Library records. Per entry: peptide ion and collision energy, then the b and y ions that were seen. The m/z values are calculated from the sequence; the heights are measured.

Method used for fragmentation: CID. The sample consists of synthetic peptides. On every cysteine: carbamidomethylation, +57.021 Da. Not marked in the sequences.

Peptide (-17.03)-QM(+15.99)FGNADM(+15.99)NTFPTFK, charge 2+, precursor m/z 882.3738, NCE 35
294.181	5 = y(2)
395.229	4 = y(3)
406.143	4 = b(3)
463.165	2 = b(4)
492.282	100 = y(4)
577.208	4 = b(5)
639.350	23 = y(5)
648.245	22 = b(6)
679.806	3 = y(12)++
740.398	6 = y(6)
753.340	19 = y(13)++
763.272	5 = b(7)
826.858	2 = y(14)++
854.441	18 = y(7)
910.307	5 = b(8)
1001.476	6 = y(8)
1024.350	7 = b(9)
1116.503	20 = y(9)
1125.398	23 = b(10)
1187.540	10 = y(10)
1272.466	13 = b(11)
1301.583	3 = y(11)
1358.604	2 = y(12)
1369.519	1 = b(12)
1617.635	1 = b(14)

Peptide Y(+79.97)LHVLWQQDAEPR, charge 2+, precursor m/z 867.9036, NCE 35
272.172	25 = y(2)
357.121	1 = b(2)
358.172	1 = y(6)++
401.214	4 = y(3)
472.251	28 = y(4)
494.180	52 = b(3)
571.783	2 = y(9)++
587.278	11 = y(5)
593.248	47 = b(4)
632.282	1 = b(9)++
667.800	2 = b(10)++
689.847	69 = y(11)++
706.332	48 = b(5)
715.337	16 = y(6)
746.389	3 = y(12)++
780.848	2 = b(12)++
843.396	38 = y(7)
892.412	17 = b(6)
1020.470	14 = b(7)
1029.475	76 = y(8)
1142.559	100 = y(9)
1148.529	9 = b(8)
1241.627	28 = y(10)
1263.556	28 = b(9)
1334.593	8 = b(10)
1378.686	1 = y(11)
1463.635	41 = b(11)
1560.688	2 = b(12)

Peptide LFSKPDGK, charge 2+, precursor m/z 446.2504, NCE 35
147.113	4 = y(1)
204.134	52 = y(2)
261.160	17 = b(2)
272.658	2 = y(5)++
316.174	6 = y(6)++
348.192	4 = b(3)
373.198	2 = b(7)++
389.708	22 = y(7)++
416.214	14 = y(4)
476.287	2 = b(4)
544.309	7 = y(5)
631.341	94 = y(6)
688.366	100 = b(6)
745.388	5 = b(7)
778.409	8 = y(7)

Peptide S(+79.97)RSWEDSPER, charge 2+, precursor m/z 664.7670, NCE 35
324.107	1 = b(2)
401.214	4 = y(3)
488.246	100 = y(4)
503.217	1 = y(8)++
581.268	14 = y(9)++
597.218	3 = b(4)
603.273	8 = y(5)
726.261	3 = b(5)
732.316	2 = y(6)
841.288	35 = b(6)
918.395	2 = y(7)
928.320	1 = b(7)
1005.427	5 = y(8)
1154.415	2 = b(9)